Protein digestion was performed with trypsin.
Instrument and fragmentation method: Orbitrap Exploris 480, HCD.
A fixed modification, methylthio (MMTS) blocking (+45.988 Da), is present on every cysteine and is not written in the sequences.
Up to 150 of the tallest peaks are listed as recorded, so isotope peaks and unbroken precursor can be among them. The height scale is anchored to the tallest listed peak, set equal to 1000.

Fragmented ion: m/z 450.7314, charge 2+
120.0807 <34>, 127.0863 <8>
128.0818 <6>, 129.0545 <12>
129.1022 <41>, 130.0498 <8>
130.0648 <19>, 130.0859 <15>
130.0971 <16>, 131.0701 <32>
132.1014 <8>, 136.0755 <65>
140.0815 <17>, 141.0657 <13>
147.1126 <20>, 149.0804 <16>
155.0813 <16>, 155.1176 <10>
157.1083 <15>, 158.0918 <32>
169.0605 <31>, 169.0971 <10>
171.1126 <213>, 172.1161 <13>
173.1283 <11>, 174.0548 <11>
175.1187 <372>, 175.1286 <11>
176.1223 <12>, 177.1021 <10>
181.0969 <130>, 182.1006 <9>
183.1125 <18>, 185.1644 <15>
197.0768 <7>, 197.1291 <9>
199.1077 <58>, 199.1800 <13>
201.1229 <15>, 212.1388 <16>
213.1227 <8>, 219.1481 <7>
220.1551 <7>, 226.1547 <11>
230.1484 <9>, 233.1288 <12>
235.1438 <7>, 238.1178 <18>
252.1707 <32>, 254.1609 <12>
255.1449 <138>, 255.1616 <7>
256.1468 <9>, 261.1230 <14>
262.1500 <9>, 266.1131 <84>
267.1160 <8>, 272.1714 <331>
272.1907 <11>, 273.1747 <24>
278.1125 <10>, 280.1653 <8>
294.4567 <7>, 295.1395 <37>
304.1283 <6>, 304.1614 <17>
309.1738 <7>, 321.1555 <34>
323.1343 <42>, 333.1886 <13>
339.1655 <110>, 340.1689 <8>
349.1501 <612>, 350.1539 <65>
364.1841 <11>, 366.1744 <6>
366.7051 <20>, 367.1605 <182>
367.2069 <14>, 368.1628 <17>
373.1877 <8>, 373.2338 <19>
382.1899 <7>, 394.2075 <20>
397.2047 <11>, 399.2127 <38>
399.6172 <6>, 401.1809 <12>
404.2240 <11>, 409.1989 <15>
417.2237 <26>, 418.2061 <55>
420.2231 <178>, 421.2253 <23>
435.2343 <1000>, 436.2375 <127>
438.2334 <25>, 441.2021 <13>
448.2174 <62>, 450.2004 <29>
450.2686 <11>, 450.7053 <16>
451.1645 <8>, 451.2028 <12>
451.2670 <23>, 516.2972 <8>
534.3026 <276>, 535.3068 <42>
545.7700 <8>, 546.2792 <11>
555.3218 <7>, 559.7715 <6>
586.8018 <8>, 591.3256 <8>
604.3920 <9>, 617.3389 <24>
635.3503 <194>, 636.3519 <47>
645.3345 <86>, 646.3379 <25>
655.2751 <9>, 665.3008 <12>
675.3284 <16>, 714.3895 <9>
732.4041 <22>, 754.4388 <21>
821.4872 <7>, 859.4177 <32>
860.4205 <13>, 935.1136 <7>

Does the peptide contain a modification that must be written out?
Yes, this peptide carries cyclisation to pyroglutamate on the N-terminus.

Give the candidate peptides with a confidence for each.
#1 (-17.03)-QGPTVYPR [confident]

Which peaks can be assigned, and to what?
127.0863: internal GP-CO; 136.0755: immonium Y; 141.0657: a2; 155.0813: internal GP; 157.1083: y1-H2O; 158.0918: y1-NH3; 169.0605: b2; 171.1126: internal PT-CO; 172.1161: internal PT-CO isotope; 173.1283: internal TV-CO; 175.1187: y1; 176.1223: y1 isotope; 181.0969: internal PT-H2O; 182.1006: internal PT-H2O isotope; 183.1125: internal TV-H2O; 199.1077: internal PT; 201.1229: internal TV; 233.1288: internal YP-CO; 238.1178: a3; 254.1609: y2-H2O; 255.1449: y2-NH3; 256.1468: y2-NH3 isotope; 261.1230: internal YP; 266.1131: b3; 267.1160: b3 isotope; 272.1714: y2; 273.1747: y2 isotope; 309.1738: y5-H2O++; 339.1655: a4; 340.1689: a4 isotope; 349.1501: b4-H2O; 350.1539: b4-H2O isotope; 364.1841: internal TVY; 366.7051: y6++; 367.1605: b4; 367.2069: y6++ isotope; 368.1628: b4 isotope; 417.2237: y3-H2O; 418.2061: y3-NH3; 435.2343: y3; 436.2375: y3 isotope; 448.2174: b5-H2O; 534.3026: y4; 535.3068: y4 isotope; 617.3389: y5-H2O; 635.3503: y5; 636.3519: y5 isotope; 714.3895: y6-H2O; 732.4041: y6

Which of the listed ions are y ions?
y1, y2, y3, y4, y5 and y6.

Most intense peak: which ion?
The peak at m/z 435.2343 is assigned to y3, which represents the last 3 residues (YPR), charge 1+.

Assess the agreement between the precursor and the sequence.
Since the calculated m/z is 450.7323, the error works out to -2.1 ppm.

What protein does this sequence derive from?
50S ribosomal protein 6, chloroplastic (Mp_4g21280, A0AAF6BC92), residues 65 to 72.